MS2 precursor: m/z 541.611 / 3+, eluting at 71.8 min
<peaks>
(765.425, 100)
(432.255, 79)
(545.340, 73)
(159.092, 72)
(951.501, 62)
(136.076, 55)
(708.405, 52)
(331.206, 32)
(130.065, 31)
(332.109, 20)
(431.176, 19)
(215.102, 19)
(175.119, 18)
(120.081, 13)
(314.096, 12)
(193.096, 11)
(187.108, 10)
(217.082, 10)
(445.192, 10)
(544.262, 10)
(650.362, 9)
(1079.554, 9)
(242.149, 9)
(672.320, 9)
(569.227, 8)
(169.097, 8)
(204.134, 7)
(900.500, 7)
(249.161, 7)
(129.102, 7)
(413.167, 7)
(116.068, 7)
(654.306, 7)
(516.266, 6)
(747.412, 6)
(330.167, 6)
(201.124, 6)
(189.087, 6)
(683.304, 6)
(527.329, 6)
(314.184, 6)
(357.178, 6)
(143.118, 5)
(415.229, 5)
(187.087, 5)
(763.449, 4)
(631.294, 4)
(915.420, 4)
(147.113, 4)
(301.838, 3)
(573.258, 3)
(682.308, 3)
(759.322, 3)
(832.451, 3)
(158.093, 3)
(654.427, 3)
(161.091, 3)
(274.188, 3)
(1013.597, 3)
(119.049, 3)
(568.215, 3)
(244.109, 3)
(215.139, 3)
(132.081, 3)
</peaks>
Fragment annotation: {"Y immonium": 136.076, "y1-NH3": 158.093, "W immonium": 159.092, "y1": 175.119, "a2": 187.108, "int DT-CO": 189.087, "b2": 215.102, "int LT": 215.139, "int DT": 217.082, "int LQ": 242.149, "int WG": 244.109, "y2": 274.188, "int DTD-H2O": 314.096, "y3-NH3": 314.184, "int TDL": 330.167, "y3": 331.206, "int DTD": 332.109, "int DLQ": 357.178, "b4-H2O": 413.167, "y4-NH3": 415.229, "b4": 431.176, "y4": 432.255, "int DTDL": 445.192, "a5": 516.266, "y5-H2O": 527.329, "b5": 544.262, "y5": 545.340, "b6-H2O": 654.306, "b6": 672.320, "y6": 708.405, "y7-H2O": 747.412, "y7": 765.425, "b8": 915.420, "y8": 951.501, "y9": 1079.554}
Match: VDTDLQWGYLTGVR
ID confidence: near certain
PTMs: none | Chemical formula: C73H111N19O23 | Theoretical neutral mass: 1621.8100 Da | Matched intensity: 81% | Bonds covered: 11 of 13 | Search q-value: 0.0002 | From protein: Fructose-bisphosphate aldolase (SMACR_08213, A0A8S8ZDL3) | Observed mass: 1621.811 Da | Specificity: one end was not made by the enzyme | Order taken from the database: V1-D2, T3-D4

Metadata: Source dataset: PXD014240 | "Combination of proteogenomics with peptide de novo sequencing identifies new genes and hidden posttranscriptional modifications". The biological material was derived from Sordaria macrospora. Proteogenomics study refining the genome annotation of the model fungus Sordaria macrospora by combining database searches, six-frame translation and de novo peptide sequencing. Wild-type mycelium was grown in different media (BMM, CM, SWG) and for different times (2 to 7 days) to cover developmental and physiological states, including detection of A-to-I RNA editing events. Recorded for this sample: strain: R19027 (wild type); genotype: wild type; genome: PRJNA391581; material: mycelium; time: 7 days; medium: BMM liquid medium; method: trypsin digestion, pH 8. The proteins had been digested by trypsin.